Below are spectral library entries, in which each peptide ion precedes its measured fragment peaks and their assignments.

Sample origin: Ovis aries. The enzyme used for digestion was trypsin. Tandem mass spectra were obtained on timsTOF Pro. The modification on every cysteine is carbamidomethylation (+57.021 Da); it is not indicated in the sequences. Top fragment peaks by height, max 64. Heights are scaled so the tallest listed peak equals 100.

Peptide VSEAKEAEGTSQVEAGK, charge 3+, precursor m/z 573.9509
222.123 23
316.177 21 y6++
360.194 27
387.184 39 b4+
404.212 27 y4+
417.220 25
418.521 23
422.198 16
429.719 30 y9-H2O++
440.234 34
458.227 30 int. EAKE
468.234 29
477.711 55
485.236 20
487.256 26
491.225 34
499.255 23
503.210 18
503.281 30 y5+
504.285 41
511.249 21
514.253 22
515.262 25
515.411 28
534.237 21
545.255 27 b11++
547.933 46
554.258 28
562.612 73
567.890 39
615.326 17
616.289 46
631.342 67 y6+
659.836 19
667.330 56 y13++
693.864 53
694.346 45 y14-NH3++
694.514 26
700.353 20 y7-H2O+
702.867 69
703.858 46
715.319 26
718.373 100 y7+
719.360 46
745.338 21
750.896 28
767.383 67 y15++
780.363 28
792.884 41
801.885 39 y16-H2O++
807.882 40
810.888 68 y16++
811.379 57
846.407 22
884.404 20 b9-NH3+
901.424 23 b9+
1005.488 26 y10+
1006.466 19
1007.464 40
1009.074 21
1076.518 76 y11+
1205.536 34
1217.594 25
1348.667 19
Estimated confidence: 99%

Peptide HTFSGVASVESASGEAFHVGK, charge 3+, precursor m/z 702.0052
237.137 18 int. HV
239.115 12 b2+
270.106 12
341.673 11 b7-H2O++
342.156 11
356.173 11 int. AFH
385.186 76 b8-H2O++
386.195 14
394.200 11
412.191 14
420.733 15
423.209 11
435.222 21
436.519 17
440.264 22 y4+
441.190 15
444.226 24
458.758 13
466.243 15 y9++
508.246 28 b10++
511.783 13
523.721 11
530.235 26 b5+
542.233 20
542.761 14 b11-H2O++
549.275 13
565.280 11
578.276 21 b12-H2O++
586.279 12
588.330 12
600.780 13 y12-H2O++
601.555 15
610.301 23
611.293 11 b6-H2O+
612.287 18
612.297 28
612.313 14
613.314 19
624.274 16
629.267 21
629.303 70 b6+
630.283 12
632.298 13
641.306 37
641.385 12
658.368 26 y6+
690.333 11
700.344 45 b7+
751.359 11
769.364 100 b8-H2O+
787.375 12 b8+
788.391 41
804.365 14
844.441 28 y8+
846.466 11
868.431 19 b9-H2O+
931.465 46 y9+
933.460 16 y19++
951.447 13
1071.500 17
1084.510 15 b11-H2O+
1089.531 36 y11+
1218.573 12 y12+
1219.571 31
Estimated confidence: 99%

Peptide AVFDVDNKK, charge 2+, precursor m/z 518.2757
243.141 8
263.101 9 int. FD
270.192 10
308.159 6
327.104 8
332.127 8
335.712 10
341.147 15
359.693 19 y6++
365.228 12
372.217 8
372.241 10
376.191 7
377.482 9
382.206 16
387.153 9
389.256 24 y3+
393.183 8
433.226 30 y7++
433.716 13
437.245 11
438.165 8
440.214 11
441.802 8
446.808 8
450.188 7
455.219 11
457.244 7 int. VDNK
461.250 34
482.755 10 y8++
489.254 7
495.257 7
502.228 9
504.277 41 y4+
520.232 7
542.799 7
547.175 8
556.195 9
565.313 7
575.208 10
590.344 7
591.226 11
595.812 7
603.348 64 y5+
617.346 10
636.354 17
688.408 9
700.366 11 y6-H2O+
714.541 9
716.423 13
718.373 86 y6+
718.424 12
719.389 27
720.035 7
737.328 8
778.734 9
795.301 9
818.498 10
849.565 9
860.473 10
865.437 100 y7+
868.441 13
879.493 8
939.510 8
Estimated confidence: 99%

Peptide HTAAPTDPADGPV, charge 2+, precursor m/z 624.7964
254.180 5
270.143 13 int. APT
272.164 21 y3+
282.183 10
285.129 12
310.151 17 b3+
323.171 6
353.196 7 a4+
363.176 5 b4-H2O+
381.190 22 b4+
387.192 11 y4+
396.678 13
418.272 5
438.178 11
444.232 9
446.246 5
476.218 9
477.222 12
478.244 12 b5+
480.715 6
482.199 6
483.213 12
489.220 10 b10++
490.151 10
497.289 6
500.235 6
508.719 9 b11-H2O++
509.234 8
518.303 7
519.251 8
534.273 5
537.271 19 y6-H2O+
555.273 9 y6+
556.283 22
562.794 6
567.198 5
576.280 11
576.789 10
584.231 7
584.768 4
597.259 8
603.323 21
610.302 7
613.290 8
616.285 9 precursor-NH3++
649.288 8
652.308 6
655.274 6
659.294 8
666.372 8
676.305 7 b7-H2O+
690.355 28
694.316 100 b7+
706.321 5
707.352 6
773.351 5 b8-H2O+
816.324 5
831.925 10
850.389 37 y9-H2O+
862.406 18 b9+
951.438 20
977.445 12 b10+
1034.455 20 b11+
1151.545 12
Estimated confidence: 99%